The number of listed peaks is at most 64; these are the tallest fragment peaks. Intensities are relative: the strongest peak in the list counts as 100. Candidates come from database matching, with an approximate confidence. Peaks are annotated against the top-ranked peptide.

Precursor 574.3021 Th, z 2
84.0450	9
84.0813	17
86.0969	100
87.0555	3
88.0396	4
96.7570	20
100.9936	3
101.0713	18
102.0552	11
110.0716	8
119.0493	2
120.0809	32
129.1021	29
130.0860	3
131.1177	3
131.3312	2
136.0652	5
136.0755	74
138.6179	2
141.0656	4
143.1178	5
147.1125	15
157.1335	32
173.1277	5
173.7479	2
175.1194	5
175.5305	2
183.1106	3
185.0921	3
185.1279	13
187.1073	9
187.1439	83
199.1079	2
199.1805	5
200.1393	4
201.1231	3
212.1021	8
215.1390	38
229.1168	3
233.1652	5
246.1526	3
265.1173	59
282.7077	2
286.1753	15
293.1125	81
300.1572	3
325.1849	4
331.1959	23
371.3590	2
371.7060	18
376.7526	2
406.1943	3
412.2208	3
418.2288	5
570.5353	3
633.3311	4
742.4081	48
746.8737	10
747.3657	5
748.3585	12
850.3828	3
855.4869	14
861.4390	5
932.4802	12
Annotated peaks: y1 147.1125, y3 331.1959, y4 418.2288, y7 742.4081, y7++ 371.7060, y8 855.4869, b2 293.1125, b3 406.1943, y1-H2O 129.1021, y1-NH3 130.0860, a2 265.1173, internal LS-CO 173.1277, internal LS-H2O 183.1106, internal SP 185.0921, internal LS 201.1231, internal PN 212.1021, internal LPN 325.1849, internal PNLS 412.2208, imm. E-H2O 84.0450, imm. K-NH3 84.0813, imm. L/I 86.0969, imm. N 87.0555, imm. E 102.0552, imm. Y 136.0755
Matches:
* YELPNLSPSK [confident, 98%]
Modifications: none
Molecular formula: C52H82N12O17
Calculated mass: 1146.5921 Da
Share of listed intensity explained: 58%
Cleavages seen: 5 of 9
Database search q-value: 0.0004
Protein: Uncharacterized protein (TRIADDRAFT_36890, B3RIY0)
Location: 185-194
Order not shown by the fragments: Y1-E2, P4-L6, P8-S9

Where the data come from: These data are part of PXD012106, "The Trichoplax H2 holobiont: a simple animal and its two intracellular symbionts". Species of origin: Trichoplax sp. H2. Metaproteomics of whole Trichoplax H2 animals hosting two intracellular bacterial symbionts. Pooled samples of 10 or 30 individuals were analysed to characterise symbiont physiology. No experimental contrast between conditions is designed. Recorded for this sample: material: whole animals. Digestion: trypsin. Note that the data were acquired on Q Exactive with HCD fragmentation.